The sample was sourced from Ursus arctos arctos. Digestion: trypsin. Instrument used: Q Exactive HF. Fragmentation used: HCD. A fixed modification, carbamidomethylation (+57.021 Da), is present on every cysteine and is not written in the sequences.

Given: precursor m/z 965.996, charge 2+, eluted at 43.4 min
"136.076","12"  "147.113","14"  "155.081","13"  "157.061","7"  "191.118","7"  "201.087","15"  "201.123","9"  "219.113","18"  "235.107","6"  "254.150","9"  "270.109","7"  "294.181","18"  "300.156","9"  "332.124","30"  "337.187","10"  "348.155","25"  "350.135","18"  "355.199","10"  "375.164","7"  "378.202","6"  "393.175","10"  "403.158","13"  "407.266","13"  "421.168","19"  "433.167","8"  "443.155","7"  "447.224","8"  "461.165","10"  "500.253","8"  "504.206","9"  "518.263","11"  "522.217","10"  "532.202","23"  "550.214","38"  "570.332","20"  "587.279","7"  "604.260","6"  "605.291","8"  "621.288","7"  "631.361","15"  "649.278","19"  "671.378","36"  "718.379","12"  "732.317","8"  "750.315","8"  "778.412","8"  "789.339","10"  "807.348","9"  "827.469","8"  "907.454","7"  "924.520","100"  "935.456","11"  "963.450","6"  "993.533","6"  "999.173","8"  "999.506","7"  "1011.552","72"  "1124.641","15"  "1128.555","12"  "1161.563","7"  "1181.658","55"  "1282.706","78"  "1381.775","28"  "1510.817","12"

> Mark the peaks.
  136.076 immonium Y
  147.113 y1
  155.081 PG internal
  191.118 FA-CO internal
  201.087 AE internal
  201.123 VT internal
  219.113 FA internal
  235.107 SF internal
  254.150 PGV internal
  294.181 y2
  300.156 AEV internal
  332.124 b3-H2O
  348.155 FAE internal
  350.135 b3
  355.199 GLSP internal
  378.202 TYL internal
  393.175 a4
  403.158 b4-H2O
  407.266 y3
  421.168 b4
  447.224 FAEV internal
  518.263 PGVTY internal
  522.217 a5
  532.202 b5-H2O
  550.214 b5
  570.332 y4
  621.288 a6
  649.278 b6
  671.378 y5
  732.317 b7-H2O
  789.339 b8-H2O
  807.348 b8
  827.469 y7
  924.520 y8
  993.533 y9-H2O
  1011.552 y9
  1124.641 y10
  1181.658 y11
  1282.706 y12
  1381.775 y13
  1510.817 y14

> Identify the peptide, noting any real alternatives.
N[Deamidated]SFAEVTGLSPGVTYLFK (prob. 99%)

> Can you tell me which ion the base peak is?
m/z: 924.520 | Ion: y8 | Description: the last 8 residues (PGVTYLFK), charge 1+

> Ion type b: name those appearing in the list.
b3, b4, b5, b6 and b8.